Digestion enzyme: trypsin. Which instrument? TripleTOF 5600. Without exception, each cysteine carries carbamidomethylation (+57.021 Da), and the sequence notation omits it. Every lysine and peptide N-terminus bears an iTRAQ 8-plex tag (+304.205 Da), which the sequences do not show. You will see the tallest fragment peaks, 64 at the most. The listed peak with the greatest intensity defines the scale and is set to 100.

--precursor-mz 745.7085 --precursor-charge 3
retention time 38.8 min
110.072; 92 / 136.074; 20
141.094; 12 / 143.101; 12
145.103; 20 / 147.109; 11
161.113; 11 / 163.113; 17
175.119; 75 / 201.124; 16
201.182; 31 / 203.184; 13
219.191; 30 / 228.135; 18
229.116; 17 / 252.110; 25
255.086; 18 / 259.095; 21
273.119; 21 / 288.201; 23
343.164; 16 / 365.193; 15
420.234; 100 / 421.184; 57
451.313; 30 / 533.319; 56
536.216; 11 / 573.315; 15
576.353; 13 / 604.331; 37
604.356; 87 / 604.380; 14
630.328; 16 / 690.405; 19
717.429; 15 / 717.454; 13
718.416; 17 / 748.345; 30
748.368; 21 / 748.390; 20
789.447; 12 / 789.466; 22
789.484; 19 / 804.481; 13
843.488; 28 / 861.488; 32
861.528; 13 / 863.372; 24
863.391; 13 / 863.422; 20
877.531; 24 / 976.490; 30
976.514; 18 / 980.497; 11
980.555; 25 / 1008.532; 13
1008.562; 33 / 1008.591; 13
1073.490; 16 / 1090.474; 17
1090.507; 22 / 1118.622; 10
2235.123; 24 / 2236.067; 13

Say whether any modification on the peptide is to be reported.
Modifications to report: none.

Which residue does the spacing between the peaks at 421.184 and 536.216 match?
A residue mass of 115.027, that of aspartate (D), matches the observed gap of 115.032.

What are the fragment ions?
| m/z | ion |
|---|---|
| 110.072 | imm(H) |
| 175.119 | y1 |
| 201.124 | internal LS |
| 228.135 | internal NL |
| 229.116 | internal LD |
| 252.110 | internal HN |
| 273.119 | y2-NH3 |
| 365.193 | internal HNL |
| 420.234 | b1 |
| 421.184 | y3 |
| 533.319 | b2 |
| 536.216 | y4 |
| 573.315 | b8^2 |
| 604.356 | b3 |
| 630.328 | b9^2 |
| 717.454 | b4 |
| 748.368 | y6 |
| 804.481 | b5 |
| 843.488 | b6-H2O |
| 861.488 | b6 |
| 863.391 | y7 |
| 976.490 | y8 |
| 1008.562 | b7 |
| 1073.490 | y9-NH3 |
| 1090.507 | y9 |
| 2235.123 | precursor |

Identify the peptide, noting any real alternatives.
DLALSGFHNLDVIDMDR (confident, 99%)